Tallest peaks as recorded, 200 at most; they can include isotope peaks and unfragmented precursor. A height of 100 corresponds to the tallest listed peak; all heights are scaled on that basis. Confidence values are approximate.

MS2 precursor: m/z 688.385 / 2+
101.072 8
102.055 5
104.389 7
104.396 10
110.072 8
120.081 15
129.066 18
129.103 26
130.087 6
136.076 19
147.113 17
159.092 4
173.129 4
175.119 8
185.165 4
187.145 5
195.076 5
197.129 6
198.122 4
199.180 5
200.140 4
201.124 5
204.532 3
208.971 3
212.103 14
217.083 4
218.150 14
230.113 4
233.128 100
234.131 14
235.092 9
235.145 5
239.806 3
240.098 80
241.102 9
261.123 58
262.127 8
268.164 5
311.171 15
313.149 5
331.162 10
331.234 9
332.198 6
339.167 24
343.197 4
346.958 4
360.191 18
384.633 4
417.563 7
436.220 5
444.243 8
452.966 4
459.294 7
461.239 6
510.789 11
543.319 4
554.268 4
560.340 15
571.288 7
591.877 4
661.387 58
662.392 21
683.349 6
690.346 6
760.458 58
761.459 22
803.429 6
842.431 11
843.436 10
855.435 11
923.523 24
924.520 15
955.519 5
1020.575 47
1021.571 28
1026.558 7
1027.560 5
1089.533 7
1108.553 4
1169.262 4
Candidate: QQVPYVTTQLAK (99%)
Matched intensity: 75%
Cleavages seen: 9 of 11
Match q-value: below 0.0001
Taxon: Bordetella bronchiseptica
Measured neutral mass: 1374.755 Da
Assignments: a1 101.072; y1-H2O 129.103; y1-NH3 130.087; immonium Y 136.076; y1 147.113; int(VP) 197.129; y2-H2O 200.140; y2-NH3 201.124; int(TQ-H2O) 212.103; y2 218.150; int(TQ) 230.113; int(PY-CO) 233.128; int(PY-CO) 13C 234.131; b2-NH3 240.098; b2-NH3 13C 241.102; int(PY) 261.123; int(PY) 13C 262.127; int(TTQ-H2O) 313.149; int(TTQ) 331.162; y3 331.234; b3-NH3 339.167; int(TQL) 343.197; int(VPY) 360.191; b4-NH3 436.220; int(TTQL) 444.243; y4 459.294; int(PYVT) 461.239; y9²⁺ 510.789; y5-NH3 543.319; y5 560.340; y6 661.387; y6 13C 662.392; int(PYVTTQ) 690.346; y7 760.458; y7 13C 761.459; y8 923.523; y8 13C 924.520; y9 1020.575; y9 13C 1021.571

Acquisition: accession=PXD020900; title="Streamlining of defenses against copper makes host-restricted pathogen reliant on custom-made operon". Derived from Bordetella bronchiseptica. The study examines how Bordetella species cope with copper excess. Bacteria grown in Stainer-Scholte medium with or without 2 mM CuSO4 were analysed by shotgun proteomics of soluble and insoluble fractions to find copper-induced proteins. Conditions of this sample: material: cells; medium: Stainer-Scholte medium. The digest was prepared with trypsin. Mass spectrometer used: Q Exactive.